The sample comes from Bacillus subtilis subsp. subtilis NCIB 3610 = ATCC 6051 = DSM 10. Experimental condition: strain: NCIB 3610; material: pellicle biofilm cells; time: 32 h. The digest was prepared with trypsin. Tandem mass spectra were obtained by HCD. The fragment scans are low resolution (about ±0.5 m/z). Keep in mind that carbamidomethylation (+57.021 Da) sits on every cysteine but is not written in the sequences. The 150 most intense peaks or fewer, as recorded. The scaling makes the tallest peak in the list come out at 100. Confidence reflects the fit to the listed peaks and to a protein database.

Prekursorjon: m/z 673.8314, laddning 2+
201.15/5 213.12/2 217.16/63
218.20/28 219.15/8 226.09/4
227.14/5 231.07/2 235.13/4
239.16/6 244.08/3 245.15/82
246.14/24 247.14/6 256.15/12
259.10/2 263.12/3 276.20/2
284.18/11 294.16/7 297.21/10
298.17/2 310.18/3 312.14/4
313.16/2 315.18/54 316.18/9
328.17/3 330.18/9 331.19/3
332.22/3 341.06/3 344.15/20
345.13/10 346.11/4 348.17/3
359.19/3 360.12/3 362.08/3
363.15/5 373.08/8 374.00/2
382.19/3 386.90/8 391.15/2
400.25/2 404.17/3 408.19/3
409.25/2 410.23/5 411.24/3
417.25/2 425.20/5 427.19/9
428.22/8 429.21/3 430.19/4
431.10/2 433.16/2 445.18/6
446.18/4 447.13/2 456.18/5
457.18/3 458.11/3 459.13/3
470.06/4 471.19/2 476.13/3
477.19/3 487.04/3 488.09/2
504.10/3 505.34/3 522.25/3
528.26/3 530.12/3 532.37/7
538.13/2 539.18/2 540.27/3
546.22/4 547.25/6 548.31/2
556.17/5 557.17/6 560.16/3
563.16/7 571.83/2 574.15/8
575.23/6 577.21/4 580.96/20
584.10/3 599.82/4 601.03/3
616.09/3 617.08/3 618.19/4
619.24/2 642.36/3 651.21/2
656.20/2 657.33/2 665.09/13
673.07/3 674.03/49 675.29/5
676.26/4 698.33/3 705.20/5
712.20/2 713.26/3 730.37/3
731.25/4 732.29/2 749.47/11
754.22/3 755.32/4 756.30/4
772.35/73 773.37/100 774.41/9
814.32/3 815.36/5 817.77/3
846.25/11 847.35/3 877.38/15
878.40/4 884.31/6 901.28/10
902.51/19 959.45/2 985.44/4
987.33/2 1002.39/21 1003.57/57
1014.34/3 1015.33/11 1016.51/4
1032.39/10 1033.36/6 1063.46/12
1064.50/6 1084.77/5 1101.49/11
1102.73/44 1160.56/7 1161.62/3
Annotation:
ion	m/z
y3 +PAK	315.18
y4 +D	430.19
y8	877.38
y9 +W	1063.46
y10 +P	1160.56
y10^2	580.96
b2 +WP	284.18
b8	1032.39
y2-NH3	201.15
y3-H2O	297.21
y6-H2O^2	344.15
b8-NH3	1015.33
a2	256.15
a9	1101.49
p-H2O^2	665.09
y8 M+1	878.40
b8-NH3 M+1	1016.51
b8 M+1	1033.36
y9 M+1	1064.50
y10 M+1	1161.62
Best match: WPWGDKFDPAK (prob. 99%)
Molecular formula: C66H87N15O16
Monoisotopic mass: 1345.6455 Da
Share of listed intensity explained: 19%
Protein: Uncharacterized protein YfmG (yfmG, O34722)
Residues: 333-343
Neutral mass: 1345.648 Da